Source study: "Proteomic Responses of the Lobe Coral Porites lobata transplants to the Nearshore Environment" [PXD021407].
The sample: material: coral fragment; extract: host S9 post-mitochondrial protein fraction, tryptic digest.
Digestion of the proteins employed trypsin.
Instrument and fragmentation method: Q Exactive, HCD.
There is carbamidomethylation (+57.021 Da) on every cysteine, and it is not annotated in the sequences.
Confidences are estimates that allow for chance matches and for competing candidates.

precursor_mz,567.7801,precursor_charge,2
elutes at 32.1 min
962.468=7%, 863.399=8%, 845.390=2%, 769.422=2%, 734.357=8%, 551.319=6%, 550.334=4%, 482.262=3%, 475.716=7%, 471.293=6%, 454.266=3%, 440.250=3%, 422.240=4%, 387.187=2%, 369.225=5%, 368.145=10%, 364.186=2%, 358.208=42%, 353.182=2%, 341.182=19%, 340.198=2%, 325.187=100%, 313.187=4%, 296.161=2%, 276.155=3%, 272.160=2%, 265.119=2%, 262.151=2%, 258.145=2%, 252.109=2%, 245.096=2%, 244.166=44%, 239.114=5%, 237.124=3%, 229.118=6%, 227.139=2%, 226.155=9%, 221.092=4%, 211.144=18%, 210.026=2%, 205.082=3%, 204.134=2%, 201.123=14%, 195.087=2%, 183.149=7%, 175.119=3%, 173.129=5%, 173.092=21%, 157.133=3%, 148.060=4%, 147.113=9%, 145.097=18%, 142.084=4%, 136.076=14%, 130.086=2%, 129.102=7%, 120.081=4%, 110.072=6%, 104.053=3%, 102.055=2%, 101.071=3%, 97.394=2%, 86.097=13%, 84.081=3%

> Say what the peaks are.
m/z 147.113: y1
m/z 276.155: y2
m/z 734.357: y6
m/z 863.399: y7
m/z 962.468: y8
m/z 173.092: b2
m/z 272.160: b3
m/z 129.102: y1-H2O
m/z 130.086: y1-NH3
m/z 258.145: y2-H2O
m/z 387.187: y3-H2O
m/z 845.390: y7-H2O
m/z 145.097: a2
m/z 244.166: a3
m/z 84.081: immonium K-NH3
m/z 86.097: immonium L/I
m/z 102.055: immonium E

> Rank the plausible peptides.
TAVESEIEEK, 99%

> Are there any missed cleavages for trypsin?
The peptide contains none.

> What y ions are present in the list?
y1, y2, y6, y7 and y8.

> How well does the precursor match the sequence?
The error is +0.4 ppm, given a calculated m/z of 567.7799.

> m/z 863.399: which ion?
At m/z 863.399: y7, corresponding to the last 7 residues (ESEIEEK), charge 1+.